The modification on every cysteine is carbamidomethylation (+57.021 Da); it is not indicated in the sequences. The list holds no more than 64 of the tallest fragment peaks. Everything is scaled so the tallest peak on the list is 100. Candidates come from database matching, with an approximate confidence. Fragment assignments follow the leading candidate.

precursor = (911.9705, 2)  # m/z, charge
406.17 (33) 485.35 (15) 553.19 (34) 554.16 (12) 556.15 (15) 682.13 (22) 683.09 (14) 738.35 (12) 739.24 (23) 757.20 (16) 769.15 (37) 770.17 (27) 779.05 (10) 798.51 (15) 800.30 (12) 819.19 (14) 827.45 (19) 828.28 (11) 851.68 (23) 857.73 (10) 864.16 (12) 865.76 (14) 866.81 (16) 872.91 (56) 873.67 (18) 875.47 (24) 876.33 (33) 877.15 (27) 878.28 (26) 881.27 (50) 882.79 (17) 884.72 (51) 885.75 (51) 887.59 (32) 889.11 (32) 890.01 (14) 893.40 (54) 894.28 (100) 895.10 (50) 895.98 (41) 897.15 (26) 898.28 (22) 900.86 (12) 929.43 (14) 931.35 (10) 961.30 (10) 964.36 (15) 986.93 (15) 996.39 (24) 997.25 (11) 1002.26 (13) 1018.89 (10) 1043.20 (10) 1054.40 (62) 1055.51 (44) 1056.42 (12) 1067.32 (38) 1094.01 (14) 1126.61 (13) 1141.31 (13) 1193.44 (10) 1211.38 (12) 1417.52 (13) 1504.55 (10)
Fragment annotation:
  406.17 y4
  553.19 y5 +F
  682.13 y6 +E
  769.15 y7 +S
  996.39 y9 +NL
  1067.32 y10 +A
  485.35 b4
  556.15 b5 +A
  827.45 b8 +SLA
  1054.40 b10 +NL
  1141.31 b11 +S
  1417.52 b13 +EF
  1504.55 b14 +S
  738.35 b7-H2O
  739.24 b7-NH3
  554.16 y5 M+1
  828.28 b8 M+1
  997.25 y9 M+1
  1055.51 b10 M+1
Peptide candidates: {"[Gln->pyro-Glu]-QFLLASLANLSEFSSGR": 0.99}
Chemical formula: C82H127N21O26; Precursor error: +0.2 ppm; Explained intensity: 29%; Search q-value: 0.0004; Order not shown by the fragments: Q1-L4, S6-L7, N9-L10, S15-R17

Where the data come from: Cleaved with trypsin. The experiment used CID for fragmentation. Fragments were measured at unit resolution, so match them within 0.5 m/z.